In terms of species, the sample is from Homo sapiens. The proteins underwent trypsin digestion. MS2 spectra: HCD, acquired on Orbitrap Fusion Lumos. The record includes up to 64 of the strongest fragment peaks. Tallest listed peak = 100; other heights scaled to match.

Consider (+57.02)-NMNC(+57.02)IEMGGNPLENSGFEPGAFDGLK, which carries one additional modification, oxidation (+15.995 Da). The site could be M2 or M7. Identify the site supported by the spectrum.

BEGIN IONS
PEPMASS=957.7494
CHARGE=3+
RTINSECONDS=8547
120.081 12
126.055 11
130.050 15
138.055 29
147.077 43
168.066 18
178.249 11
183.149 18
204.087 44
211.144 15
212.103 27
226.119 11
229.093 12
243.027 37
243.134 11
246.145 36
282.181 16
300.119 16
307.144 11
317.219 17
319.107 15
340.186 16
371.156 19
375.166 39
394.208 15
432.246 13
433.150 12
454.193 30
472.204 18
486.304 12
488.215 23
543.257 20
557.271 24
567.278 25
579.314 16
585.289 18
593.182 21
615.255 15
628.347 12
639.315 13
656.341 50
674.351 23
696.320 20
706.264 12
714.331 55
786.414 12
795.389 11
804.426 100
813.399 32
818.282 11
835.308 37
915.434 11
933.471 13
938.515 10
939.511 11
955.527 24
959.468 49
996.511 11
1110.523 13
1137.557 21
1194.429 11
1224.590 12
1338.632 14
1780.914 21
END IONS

Evidence: b2 at 319.107, b4 at 593.182 and b6 at 835.308. Fits M2. Does not fit M7. (+57.02)-NM(+15.99)NC(+57.02)IEMGGNPLENSGFEPGAFDGLK, modified at M2.

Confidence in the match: 0.85
Explained peaks:
120.081: immonium F
226.119: int(PGA)
229.093: int(GGN)
317.219: y3
319.107: b2
340.186: int(PLE)
432.246: y4
433.150: b3
488.215: int(PGAFD)
579.314: y5
593.182: b4
706.264: b5
786.414: y8-H2O
804.426: y8
818.282: b6-NH3
835.308: b6
933.471: y9
1137.557: y11
1194.429: b10
1224.590: y12
1338.632: y13